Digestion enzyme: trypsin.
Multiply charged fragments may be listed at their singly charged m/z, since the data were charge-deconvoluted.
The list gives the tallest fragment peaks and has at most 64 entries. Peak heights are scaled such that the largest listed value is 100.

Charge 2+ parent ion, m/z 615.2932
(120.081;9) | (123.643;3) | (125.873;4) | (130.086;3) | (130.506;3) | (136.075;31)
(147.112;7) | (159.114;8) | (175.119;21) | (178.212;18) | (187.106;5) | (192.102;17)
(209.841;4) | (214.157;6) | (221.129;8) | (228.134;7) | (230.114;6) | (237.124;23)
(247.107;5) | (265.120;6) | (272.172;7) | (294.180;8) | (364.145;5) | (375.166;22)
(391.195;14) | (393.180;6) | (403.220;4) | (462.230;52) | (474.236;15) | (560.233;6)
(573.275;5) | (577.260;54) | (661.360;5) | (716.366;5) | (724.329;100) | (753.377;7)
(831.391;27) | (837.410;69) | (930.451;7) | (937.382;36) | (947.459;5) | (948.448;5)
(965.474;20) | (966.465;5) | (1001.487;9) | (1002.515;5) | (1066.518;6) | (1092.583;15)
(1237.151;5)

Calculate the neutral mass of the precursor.
The m/z less the proton mass (1.00728), all multiplied by 2, is 1228.572 Da.

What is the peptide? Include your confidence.
* YTQLFN(deam)ATDR, confident

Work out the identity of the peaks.
imm F = 120.081, imm Y = 136.075, y1 = 175.119, int(TQ) = 230.114, a2 = 237.124, b2-H2O = 247.107, b2 = 265.120, b3-H2O = 375.166, y3 = 391.195, b3 = 393.180, y4 = 462.230, y8-H2O 2+ = 474.236, y5-NH3 = 560.233, y5 = 577.260, y6 = 724.329, y7 = 837.410, y8-H2O = 947.459, y8-NH3 = 948.448, y8 = 965.474, y9 = 1066.518